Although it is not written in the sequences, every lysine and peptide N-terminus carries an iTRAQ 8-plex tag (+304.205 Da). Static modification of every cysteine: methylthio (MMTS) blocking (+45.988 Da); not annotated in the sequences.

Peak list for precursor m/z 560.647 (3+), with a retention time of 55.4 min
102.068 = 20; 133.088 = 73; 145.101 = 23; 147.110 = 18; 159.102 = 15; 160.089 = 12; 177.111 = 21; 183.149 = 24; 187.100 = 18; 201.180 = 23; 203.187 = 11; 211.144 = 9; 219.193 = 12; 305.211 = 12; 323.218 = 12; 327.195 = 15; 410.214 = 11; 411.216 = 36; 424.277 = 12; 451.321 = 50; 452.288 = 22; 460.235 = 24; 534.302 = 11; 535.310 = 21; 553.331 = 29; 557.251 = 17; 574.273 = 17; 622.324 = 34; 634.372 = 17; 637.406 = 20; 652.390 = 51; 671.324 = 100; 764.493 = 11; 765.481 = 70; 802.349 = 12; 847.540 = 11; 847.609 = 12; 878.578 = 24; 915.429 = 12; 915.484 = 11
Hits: {"FTVLLMPNGPMR": "secure"}
PTMs: only the fixed ones | Monoisotopic mass: 1678.9206 Da | Explained intensity: 41% | Bond coverage: 8 of 11 | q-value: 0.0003 | From protein: Proliferation-associated protein 2G4 (PA2G4, Q9UQ80) | Protein positions: 321-332 | Organism: Homo sapiens | Neutral mass: 1678.919 Da
Fragment assignments: 460.235 [y4], 574.273 [y5], 671.324 [y6], 452.288 [b1], 553.331 [b2], 652.390 [b3], 765.481 [b4], 878.578 [b5], 557.251 [y5-NH3], 535.310 [b2-H2O], 305.211 [tag ion]

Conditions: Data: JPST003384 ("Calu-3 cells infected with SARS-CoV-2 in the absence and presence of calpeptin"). This one is from Homo sapiens. Conditions of this sample: strain: Calu-3; material: cells. Proteolysis was carried out with trypsin. Recorded on TripleTOF 5600.